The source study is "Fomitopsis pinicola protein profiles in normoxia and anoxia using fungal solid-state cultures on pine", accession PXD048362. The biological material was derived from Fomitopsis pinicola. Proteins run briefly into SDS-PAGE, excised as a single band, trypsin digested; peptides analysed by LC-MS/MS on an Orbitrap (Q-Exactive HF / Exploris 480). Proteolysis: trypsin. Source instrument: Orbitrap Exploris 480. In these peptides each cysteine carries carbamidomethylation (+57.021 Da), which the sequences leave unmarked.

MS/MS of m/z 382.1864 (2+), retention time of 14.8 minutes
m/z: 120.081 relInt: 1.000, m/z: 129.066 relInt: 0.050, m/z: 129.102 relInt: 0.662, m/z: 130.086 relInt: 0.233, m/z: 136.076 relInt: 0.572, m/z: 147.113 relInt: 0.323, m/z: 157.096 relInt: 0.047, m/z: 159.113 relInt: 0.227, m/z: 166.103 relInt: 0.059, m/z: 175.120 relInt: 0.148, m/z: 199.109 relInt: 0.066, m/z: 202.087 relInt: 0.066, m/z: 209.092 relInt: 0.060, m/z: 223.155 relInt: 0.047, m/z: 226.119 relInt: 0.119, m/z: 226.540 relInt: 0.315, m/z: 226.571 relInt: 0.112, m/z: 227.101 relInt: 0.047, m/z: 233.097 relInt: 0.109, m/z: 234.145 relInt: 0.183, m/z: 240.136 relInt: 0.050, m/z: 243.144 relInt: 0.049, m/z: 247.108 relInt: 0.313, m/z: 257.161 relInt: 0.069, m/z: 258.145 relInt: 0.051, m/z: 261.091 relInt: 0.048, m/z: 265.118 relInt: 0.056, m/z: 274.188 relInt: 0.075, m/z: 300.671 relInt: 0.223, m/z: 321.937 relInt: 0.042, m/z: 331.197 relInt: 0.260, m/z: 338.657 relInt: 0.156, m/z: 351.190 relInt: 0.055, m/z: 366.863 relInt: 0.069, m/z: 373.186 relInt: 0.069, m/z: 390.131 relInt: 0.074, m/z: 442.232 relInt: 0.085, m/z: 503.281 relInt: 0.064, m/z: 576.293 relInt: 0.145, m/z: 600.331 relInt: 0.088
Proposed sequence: MEEVAGK (70%)
Fragment matches: 129.10: y1-H2O; 130.09: y1-NH3; 147.11: y1; 233.10: a2; 243.14: y5-H2O²⁺; 257.16: y3-H2O; 258.15: y3-NH3; 261.09: b2; 373.19: precursor-H2O²⁺; 390.13: b3; 503.28: y5